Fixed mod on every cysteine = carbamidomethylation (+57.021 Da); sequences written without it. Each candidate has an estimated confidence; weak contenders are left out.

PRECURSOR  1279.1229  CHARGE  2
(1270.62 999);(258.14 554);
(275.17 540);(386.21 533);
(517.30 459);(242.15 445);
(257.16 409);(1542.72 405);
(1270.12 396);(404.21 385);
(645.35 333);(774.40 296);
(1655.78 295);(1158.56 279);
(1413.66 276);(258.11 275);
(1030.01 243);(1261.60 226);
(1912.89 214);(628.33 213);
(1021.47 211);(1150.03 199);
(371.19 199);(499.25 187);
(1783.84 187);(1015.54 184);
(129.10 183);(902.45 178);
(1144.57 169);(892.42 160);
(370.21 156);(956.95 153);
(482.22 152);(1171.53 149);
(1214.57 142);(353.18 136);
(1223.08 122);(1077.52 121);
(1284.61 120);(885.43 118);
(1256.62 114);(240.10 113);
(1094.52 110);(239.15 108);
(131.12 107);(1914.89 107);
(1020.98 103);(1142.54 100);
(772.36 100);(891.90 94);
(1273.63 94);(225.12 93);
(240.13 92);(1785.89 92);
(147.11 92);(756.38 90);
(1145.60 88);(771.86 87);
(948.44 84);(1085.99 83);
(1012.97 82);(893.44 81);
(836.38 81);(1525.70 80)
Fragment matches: 147.11 (y1+ +K), 275.17 (y2+ +Q), 404.21 (y3+ +E), 517.30 (y4+ +L), 645.35 (y5+ +Q), 774.40 (y6+ +E), 902.45 (y7+ +Q), 1015.54 (y8+ +L), 1144.57 (y9+ +E), 1273.63 (y10+ +E), 1785.89 (y14+), 893.44 (y14++), 1030.01 (y17++ +GSE), 1094.52 (y18++ +E), 1158.56 (y19++ +Q), 242.15 (b2+ +LQ), 370.21 (b3+ +Q), 499.25 (b4+ +E), 772.36 (b7+ +GSE), 1171.53 (b10+ +NER), 1284.61 (b11+ +I), 1413.66 (b12+ +E), 1542.72 (b13+ +E), 771.86 (b13++), 1655.78 (b14+ +L), 1783.84 (b15+ +Q), 892.42 (b15++), 1912.89 (b16+ +E), 956.95 (b16++), 1020.98 (b17++ +Q), 1077.52 (b18++ +L), 129.10 (y1-H2O+), 257.16 (y2-H2O+), 258.14 (y2-NH3+), 386.21 (y3-H2O+), 628.33 (y5-NH3+), 756.38 (y6-H2O+), 885.43 (y7-NH3+), 1256.62 (y10-NH3+), 1021.47 (y17-NH3++), 1085.99 (y18-NH3++), 1150.03 (y19-NH3++), 225.12 (b2-NH3+), 353.18 (b3-NH3+), 482.22 (b4-NH3+), 1525.70 (b13-NH3+), 948.44 (b16-NH3++), 1270.12 (precursor-H2O++), 1270.62 (precursor-NH3++), 240.10 (int QE-H2O), 258.11 (int QE), 371.19 (int ELQ)
Putative peptide: LQQEGSENERIEELQEQLEQK
Est. probability: 99%
Modifications: none
Calculated monoisotopic mass: 2556.2304 Da
Precursor error: +0.3 ppm
Intensity explained: 90%
Measured neutral mass: 2556.231 Da

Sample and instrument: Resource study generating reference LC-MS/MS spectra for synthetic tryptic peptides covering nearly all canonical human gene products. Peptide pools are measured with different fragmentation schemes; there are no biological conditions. Method used for fragmentation: HCD. The sample consists of synthetic peptides.